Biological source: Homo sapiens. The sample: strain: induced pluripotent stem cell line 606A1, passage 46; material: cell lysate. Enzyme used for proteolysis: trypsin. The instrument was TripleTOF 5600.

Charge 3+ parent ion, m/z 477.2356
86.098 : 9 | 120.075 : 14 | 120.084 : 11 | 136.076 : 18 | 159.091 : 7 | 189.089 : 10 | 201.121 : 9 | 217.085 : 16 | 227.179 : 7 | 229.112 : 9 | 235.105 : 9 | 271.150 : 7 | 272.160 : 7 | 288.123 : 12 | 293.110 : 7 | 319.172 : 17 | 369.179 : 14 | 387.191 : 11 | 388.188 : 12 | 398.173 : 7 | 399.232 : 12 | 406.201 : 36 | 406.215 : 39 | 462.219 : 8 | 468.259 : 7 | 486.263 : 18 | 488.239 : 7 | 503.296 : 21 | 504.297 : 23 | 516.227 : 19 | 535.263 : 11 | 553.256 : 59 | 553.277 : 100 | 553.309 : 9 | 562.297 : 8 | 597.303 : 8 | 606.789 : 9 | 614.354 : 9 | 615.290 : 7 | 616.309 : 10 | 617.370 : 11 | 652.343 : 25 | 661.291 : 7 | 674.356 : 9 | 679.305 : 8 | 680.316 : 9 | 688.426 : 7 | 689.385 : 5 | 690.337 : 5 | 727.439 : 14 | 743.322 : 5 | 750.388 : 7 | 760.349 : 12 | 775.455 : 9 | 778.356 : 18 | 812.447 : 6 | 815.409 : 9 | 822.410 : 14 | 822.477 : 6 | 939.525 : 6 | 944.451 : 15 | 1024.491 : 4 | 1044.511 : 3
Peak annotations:
  136.08 immonium Y
  189.09 a2
  217.09 b2
  288.12 b3
  319.17 y3
  369.18 b4-H2O
  387.19 b4
  388.19 y4-H2O
  406.20 y4
  486.26 b5
  535.26 y5-H2O
  553.28 y5
  615.29 b6
  652.34 y6
  760.35 b7-H2O
  778.36 b7
  815.41 y7
  944.45 y8
  1024.49 b9
Peptide call: SEAVVEYVFSGSR (0.99)
Molecular formula: C63H96N16O22
Monoisotopic mass: 1428.6885 Da
Bond coverage: 9 of 12
Observed mass: 1428.685 Da
Residues the ladder does not order: S1-E2, G11-R13